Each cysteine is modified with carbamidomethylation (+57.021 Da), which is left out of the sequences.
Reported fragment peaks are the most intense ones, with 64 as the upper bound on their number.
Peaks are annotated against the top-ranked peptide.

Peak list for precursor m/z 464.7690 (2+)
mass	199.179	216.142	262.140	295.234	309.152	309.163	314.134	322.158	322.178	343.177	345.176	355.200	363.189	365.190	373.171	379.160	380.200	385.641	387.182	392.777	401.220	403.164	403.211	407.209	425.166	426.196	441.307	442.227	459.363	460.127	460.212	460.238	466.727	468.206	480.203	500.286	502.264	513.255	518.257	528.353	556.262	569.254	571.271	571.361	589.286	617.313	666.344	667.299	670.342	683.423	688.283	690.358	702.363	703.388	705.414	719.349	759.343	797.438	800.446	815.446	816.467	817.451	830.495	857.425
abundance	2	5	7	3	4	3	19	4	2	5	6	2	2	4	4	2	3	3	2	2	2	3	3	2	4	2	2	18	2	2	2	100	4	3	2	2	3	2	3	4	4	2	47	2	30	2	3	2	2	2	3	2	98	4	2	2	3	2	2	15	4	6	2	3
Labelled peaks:
| m/z | ion |
|---|---|
| 199.179 | a2 |
| 262.140 | y2 |
| 314.134 | int(PTD) |
| 343.177 | y6-NH3²⁺ |
| 345.176 | y3-H2O |
| 363.189 | y3 |
| 442.227 | y4-H2O |
| 460.238 | y4 |
| 571.271 | y5-H2O |
| 589.286 | y5 |
| 702.363 | y6 |
| 797.438 | y7-H2O |
| 815.446 | y7 |
Sequence: LLIEPTDK 0.99
Mods: none
Elemental formula: C42H73N9O14
Calculated monoisotopic mass: 927.5277 Da
Precursor mass error: -4.6 ppm
Matched intensity: 71%
Bond coverage: 6 of 7
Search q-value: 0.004
Precursor neutral mass: 927.523 Da

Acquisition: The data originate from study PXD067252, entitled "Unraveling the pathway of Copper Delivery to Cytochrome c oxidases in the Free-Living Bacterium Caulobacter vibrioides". Sample species: Caulobacter vibrioides NA1000. Conditions of this sample: strain: NA1000; material: whole cells. Proteins were cut into peptides with trypsin. The data come from timsTOF Pro.